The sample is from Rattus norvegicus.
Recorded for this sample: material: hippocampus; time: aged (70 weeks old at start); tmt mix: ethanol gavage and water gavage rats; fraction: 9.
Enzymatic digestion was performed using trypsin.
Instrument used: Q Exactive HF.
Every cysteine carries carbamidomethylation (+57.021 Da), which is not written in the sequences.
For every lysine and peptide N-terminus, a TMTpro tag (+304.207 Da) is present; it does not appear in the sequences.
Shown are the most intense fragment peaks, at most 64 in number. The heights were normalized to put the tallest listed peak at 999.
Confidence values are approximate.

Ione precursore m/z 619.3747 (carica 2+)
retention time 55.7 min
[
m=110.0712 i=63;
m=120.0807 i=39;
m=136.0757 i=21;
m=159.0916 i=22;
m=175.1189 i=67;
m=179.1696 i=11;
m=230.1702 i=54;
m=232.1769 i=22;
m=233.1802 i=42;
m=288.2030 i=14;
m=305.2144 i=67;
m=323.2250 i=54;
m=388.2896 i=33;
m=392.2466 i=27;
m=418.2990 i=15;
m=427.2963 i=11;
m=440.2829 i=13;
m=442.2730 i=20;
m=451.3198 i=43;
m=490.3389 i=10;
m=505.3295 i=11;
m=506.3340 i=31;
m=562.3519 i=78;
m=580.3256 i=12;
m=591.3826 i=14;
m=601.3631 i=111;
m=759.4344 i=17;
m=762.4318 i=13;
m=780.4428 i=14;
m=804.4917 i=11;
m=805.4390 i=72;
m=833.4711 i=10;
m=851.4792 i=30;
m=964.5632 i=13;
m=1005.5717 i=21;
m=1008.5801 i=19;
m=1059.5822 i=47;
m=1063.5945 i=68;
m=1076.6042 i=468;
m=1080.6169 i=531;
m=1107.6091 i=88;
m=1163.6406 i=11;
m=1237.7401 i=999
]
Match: STSLSALVR
Confidence in the match: 90%
Modifications: only the fixed ones
Formula: C47[13C]7H97N13[15N]2O17
Calculated monoisotopic mass: 1236.7362 Da
Mass error: -1.1 ppm
Bond coverage: 6 of 8
What each peak is: y1 = 175.1189 | intact tag = 305.2144 | b1 = 392.2466 | b3 = 580.3256 | b5-H2O = 762.4318 | b5 = 780.4428 | b6-H2O = 833.4711 | b6 = 851.4792 | b7 = 964.5632 | parent = 1237.7401